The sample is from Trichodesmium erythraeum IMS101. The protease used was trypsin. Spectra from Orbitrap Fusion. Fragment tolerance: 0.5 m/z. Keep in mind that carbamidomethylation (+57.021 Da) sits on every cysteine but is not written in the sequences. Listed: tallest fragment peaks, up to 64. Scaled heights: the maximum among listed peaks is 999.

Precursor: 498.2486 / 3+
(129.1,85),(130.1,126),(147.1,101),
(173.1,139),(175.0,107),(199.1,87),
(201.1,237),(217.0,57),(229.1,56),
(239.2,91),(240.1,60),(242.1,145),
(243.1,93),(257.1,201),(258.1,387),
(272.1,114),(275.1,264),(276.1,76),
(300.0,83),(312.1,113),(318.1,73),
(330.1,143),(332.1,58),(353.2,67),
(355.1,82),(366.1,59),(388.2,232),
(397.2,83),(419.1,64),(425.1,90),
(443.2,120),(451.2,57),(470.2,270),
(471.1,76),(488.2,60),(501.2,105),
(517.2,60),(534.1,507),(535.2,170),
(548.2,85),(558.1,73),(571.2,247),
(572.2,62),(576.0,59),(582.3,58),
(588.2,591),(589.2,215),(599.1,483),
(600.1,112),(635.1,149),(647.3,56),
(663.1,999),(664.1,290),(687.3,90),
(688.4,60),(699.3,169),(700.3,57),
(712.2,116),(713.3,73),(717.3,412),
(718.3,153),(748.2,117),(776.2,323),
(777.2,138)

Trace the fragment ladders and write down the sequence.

The uncharged mass of the precursor at m/z 498.2486 (3+) is 1491.724 Da.

Here is the y series, read from the C-terminus and starting from water plus a proton (19.018):
y1 147.1: +128.1 = K/Q
y2 275.1: +128.0 = K/Q
y3 388.2: +113.1 = L/I
y4 501.2: +113.0 = L/I
y5 588.2: +87.0 = S
y6 717.3: +129.1 = E
From the last y ion to the whole peptide (MH+): 775.4 = a gap, left open

Take a proton (1.007) as the start and read the b series from the N-terminus:
b2 272.1: +271.1 = a gap that fits D + R (order open)
b3 419.1: +147.0 = perhaps F, or M(+15.99)
b4 534.1: +115.0 = D
b5 663.1: +129.0 = E
b6 776.2: +113.1 = L/I

The steps fix [gap 271.1][gap 147.0]DELESLL(K/Q)(K/Q), where a mass stands for residues that they leave open. I and L are not distinguished.

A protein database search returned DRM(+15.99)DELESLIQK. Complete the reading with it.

DR weighs 271.128, for the gap of 271.1.
M(+15.99) weighs 147.035, for the gap of 147.0.
Total: 1491.724 Da calculated, 1491.724 Da from the precursor.

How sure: very high
Fragment ions: 129.1 y1-18 | 147.1 y1 | 257.1 y2-18 | 258.1 y2-17 | 272.1 b2 | 275.1 y2 | 332.1 b5^2 | 388.2 y3 | 419.1 b3 | 501.2 y4 | 517.2 b4-17 | 534.1 b4 | 535.2 b4 iso1 | 588.2 y5 | 589.2 y5 iso1 | 635.1 a5 | 663.1 b5 | 664.1 b5 iso1 | 717.3 y6 | 718.3 y6 iso1 | 776.2 b6 | 777.2 b6 iso1